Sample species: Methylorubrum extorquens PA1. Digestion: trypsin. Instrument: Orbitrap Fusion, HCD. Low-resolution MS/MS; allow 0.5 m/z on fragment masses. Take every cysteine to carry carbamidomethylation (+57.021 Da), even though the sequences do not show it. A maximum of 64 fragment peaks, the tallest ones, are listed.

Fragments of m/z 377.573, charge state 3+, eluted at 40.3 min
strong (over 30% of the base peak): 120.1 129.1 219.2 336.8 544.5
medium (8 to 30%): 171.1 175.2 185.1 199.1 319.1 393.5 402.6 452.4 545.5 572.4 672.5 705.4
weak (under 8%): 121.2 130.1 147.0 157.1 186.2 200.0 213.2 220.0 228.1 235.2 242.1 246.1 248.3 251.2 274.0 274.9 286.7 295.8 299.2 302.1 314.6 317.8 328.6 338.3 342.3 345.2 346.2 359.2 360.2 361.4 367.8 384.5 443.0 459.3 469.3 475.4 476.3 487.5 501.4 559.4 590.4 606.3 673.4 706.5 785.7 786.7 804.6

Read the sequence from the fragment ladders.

Neutral mass 1129.697 Da (precursor m/z 377.573, 3+).

Start at 19.018 (water plus a proton) and follow the y series from the C-terminus:
y1 175.2: +156.2 = R
y2 246.1: +70.9 = A
y3 359.2: +113.1 = L/I
y4 487.5: +128.3 = K/Q
y5 544.5: +57.0 = G
y6 672.5: +128.0 = K/Q
The gap from the last y ion to the whole peptide (MH+) is 458.2, which corresponds to an unassigned stretch

Putting the steps together: <458.2>(K/Q)G(K/Q)LAR. This is not a full sequence. L is written for L/I.

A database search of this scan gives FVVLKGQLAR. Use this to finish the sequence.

FVVL weighs 458.289, for the gap of 458.2.
Whole peptide: calculated 1129.697 Da, measured 1129.697.

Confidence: confident, 99%
Peak labels:
ion	m/z
y1	175.2
y2	246.1
y3	359.2
y4	487.5
y5	544.5
y6	672.5
y6^2+	336.8
y7^2+	393.5
b4	459.3
a2	219.2
imm. F	120.1
y5 M+1	545.5
y6 M+1	673.4